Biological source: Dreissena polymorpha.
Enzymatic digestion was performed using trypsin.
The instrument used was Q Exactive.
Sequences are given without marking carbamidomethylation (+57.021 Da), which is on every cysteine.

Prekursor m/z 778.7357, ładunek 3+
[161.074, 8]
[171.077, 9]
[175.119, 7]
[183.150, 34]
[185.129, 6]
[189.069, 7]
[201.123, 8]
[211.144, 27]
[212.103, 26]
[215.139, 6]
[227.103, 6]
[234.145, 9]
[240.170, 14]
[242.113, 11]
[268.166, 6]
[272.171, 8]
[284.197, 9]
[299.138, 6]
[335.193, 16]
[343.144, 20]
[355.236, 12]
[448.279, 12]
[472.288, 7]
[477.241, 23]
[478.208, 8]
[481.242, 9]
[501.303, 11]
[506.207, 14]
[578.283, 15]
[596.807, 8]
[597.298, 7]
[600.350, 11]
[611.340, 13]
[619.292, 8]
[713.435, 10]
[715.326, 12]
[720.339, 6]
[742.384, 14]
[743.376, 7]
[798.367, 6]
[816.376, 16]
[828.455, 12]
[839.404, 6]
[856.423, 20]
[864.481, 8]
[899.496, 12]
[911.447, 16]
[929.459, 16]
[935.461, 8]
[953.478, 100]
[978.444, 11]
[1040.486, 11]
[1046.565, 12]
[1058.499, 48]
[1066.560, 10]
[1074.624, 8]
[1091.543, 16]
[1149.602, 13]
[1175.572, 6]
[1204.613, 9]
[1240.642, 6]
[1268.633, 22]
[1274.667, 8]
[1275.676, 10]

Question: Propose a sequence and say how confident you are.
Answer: GMEFLHTLEPLIPNMYLTSK - almost certain, 99%

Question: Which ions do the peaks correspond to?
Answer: y8 = 953.48, b9 = 1058.50, internal PL-CO = 183.15, internal PL = 211.14, internal PN = 212.10, y8^2 = 477.24, b11 = 1268.63, y7 = 856.42, internal PNM = 343.14, b8 = 929.46, b8-H2O = 911.45, y3 = 335.19, b7 = 816.38, b10^2 = 578.28, y6 = 742.38, internal PNMY = 506.21, y5 = 611.34, b6 = 715.33, y4 = 448.28, b9-H2O = 1040.49, y9 = 1066.56, internal HTLE = 481.24, y2 = 234.15, a2 = 161.07, internal PNMYL = 619.29, y8-H2O = 935.46, b2 = 189.07, internal PNMYLT = 720.34, internal EP = 227.10, y7-NH3 = 839.40, internal TL = 215.14, a11 = 1240.64, b7-H2O = 798.37